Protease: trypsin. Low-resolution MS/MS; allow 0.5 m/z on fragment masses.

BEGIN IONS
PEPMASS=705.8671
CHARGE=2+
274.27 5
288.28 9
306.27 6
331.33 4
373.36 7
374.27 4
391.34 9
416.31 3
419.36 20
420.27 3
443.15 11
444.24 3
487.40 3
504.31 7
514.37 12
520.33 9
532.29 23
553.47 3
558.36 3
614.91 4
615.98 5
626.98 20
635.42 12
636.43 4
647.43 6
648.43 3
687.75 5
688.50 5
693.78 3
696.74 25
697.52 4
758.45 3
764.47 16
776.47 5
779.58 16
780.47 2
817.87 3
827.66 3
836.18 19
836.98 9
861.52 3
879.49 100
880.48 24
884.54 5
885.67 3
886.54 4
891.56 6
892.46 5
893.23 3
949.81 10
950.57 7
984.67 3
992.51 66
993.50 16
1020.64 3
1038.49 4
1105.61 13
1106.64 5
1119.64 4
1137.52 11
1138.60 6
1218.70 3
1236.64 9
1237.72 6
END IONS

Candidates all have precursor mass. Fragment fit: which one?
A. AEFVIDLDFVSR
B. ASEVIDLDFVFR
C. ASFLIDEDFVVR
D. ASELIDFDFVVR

Option C: ASFLIDEDFVVR. Count of matched b and y ions: 2 for A, 4 for B, 19 for C and 13 for D.

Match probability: 99%
Fragment ions: y_2 at 274.27, b_3-H2O at 288.28, b_3 at 306.27, y_3 at 373.36, a_4 at 391.34, b_4 at 419.36, b_4 isotope at 420.27, a_5 at 504.31, b_5-H2O at 514.37, y_4 at 520.33, b_5 at 532.29, y_9(2+) at 553.47, y_10(2+) at 626.98, y_5 at 635.42, y_5 isotope at 636.43, b_6 at 647.43, b_6 isotope at 648.43, parent-H2O(2+) at 696.74, b_7-H2O at 758.45, y_6 at 764.47, b_7 at 776.47, y_7-H2O at 861.52, y_7 at 879.49, y_7 isotope at 880.48, b_8 at 891.56, y_8 at 992.51, y_8 isotope at 993.50, b_9 at 1038.49, y_9 at 1105.61, y_9 isotope at 1106.64, b_10-H2O at 1119.64, b_10 at 1137.52, b_10 isotope at 1138.60, b_11-H2O at 1218.70, b_11 at 1236.64, b_11 isotope at 1237.72